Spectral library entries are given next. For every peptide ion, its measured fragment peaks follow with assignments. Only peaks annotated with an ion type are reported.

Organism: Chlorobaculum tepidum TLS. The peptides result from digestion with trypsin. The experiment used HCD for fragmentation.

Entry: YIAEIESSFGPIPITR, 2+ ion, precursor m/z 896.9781
1203.636 [1000](y11) 1074.593 [851](y10) 249.160 [744](a2) 753.461 [621](y7) 486.304 [616](y4)
1516.800 [506](y14) 277.155 [463](b2) 1316.721 [449](y12) 900.530 [397](y8) 987.563 [368](y9)
348.192 [346](b3) 696.440 [310](y6) 314.171 [282](internal-IAE) 1445.763 [260](y13) 477.235 [241](b4)
201.087 [234](internal-AE) 469.277 [203](y4-NH3) 1185.626 [122](y11-H2O) 276.167 [101](y2) 243.135 [92](internal-EI)
449.241 [84](a4) 185.128 [58](internal-IA) 590.319 [48](b5)
Estimated probability: 99%

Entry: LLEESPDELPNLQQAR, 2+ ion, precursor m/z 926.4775
826.452 [1000](y7) 1280.656 [893](y11) 199.180 [404](a2) 1068.574 [327](y9) 342.128 [269](internal-PDE)
1367.688 [266](y12) 939.533 [209](y8) 1496.743 [154](y13) 227.176 [153](b2) 213.086 [151](internal-PD)
809.429 [142](y7-NH3) 246.155 [135](y2) 259.092 [129](internal-EE)
Estimated probability: 99%